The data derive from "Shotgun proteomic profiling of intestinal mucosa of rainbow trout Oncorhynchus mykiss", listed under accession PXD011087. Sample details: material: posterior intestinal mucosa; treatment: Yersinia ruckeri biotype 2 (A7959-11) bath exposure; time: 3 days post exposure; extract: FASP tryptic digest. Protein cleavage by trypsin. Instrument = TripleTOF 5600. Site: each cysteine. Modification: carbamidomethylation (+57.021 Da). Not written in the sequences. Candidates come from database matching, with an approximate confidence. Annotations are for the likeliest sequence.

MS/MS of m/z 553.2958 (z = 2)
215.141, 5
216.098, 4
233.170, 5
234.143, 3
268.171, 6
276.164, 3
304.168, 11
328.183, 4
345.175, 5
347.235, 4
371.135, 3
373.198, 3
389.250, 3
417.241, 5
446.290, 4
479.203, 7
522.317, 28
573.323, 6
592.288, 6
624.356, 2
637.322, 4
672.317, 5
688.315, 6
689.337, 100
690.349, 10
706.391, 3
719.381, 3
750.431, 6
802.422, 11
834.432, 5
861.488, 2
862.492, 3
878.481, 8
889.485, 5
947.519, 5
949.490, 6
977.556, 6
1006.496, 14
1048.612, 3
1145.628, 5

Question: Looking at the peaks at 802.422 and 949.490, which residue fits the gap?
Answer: Measured gap 147.068 versus residue mass 147.068: a match to phenylalanine (F).

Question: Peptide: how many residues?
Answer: Residue count: 10.

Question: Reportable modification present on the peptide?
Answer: No modifications to list.

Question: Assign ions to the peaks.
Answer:
479.203,y4
592.288,y5 +L
689.337,y6 +P
345.175,y6^2+
802.422,y7 +L
949.490,y8 +F
1006.496,y9 +G
304.168,b3 +VGF
417.241,b4 +L
672.317,y6-17

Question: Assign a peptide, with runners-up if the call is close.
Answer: VGFLPLCGSR, 99%
Apparently also in the isolation window: VVEIAPAVQLDPHLR (3+), giving b3 328.183, y4 522.317, y7 878.481, y8 977.556